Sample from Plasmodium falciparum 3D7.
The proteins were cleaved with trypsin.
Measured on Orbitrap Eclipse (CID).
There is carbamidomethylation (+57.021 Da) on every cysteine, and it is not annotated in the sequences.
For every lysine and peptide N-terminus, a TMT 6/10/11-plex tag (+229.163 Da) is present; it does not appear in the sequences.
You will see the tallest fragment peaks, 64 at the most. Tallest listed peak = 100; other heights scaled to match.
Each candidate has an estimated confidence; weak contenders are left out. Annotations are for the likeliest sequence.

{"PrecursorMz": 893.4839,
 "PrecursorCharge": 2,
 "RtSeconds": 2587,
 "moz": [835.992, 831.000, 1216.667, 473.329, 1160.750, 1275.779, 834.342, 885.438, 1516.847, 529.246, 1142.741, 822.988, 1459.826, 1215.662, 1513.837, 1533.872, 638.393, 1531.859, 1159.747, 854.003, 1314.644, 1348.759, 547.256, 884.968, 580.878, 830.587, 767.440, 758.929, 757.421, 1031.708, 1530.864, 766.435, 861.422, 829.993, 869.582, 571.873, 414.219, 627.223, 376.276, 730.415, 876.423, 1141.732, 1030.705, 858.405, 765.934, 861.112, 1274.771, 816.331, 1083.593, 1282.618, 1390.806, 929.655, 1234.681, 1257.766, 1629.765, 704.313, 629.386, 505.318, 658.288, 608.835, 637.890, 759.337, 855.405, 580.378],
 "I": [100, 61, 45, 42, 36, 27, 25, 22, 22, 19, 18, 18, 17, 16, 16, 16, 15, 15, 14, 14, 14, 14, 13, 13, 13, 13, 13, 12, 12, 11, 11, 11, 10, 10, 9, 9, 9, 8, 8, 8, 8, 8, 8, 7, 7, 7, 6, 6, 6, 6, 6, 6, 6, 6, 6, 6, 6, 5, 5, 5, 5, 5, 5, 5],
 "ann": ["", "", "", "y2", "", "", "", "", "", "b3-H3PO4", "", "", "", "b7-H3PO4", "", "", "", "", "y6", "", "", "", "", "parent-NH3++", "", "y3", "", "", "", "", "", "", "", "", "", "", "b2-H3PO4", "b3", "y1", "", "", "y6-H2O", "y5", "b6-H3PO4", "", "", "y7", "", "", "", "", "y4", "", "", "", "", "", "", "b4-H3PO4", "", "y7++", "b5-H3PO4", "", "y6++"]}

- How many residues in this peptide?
  A total of 9 residues.

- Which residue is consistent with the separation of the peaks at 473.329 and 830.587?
  Difference 357.258, in line with lysine (K) with a TMT 6/10/11-plex tag (residue mass 357.258).

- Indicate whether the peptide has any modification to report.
  Yes, it is modified: phosphorylation on S1.

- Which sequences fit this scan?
  S(ph)DDETVKPK
ID confidence: 99%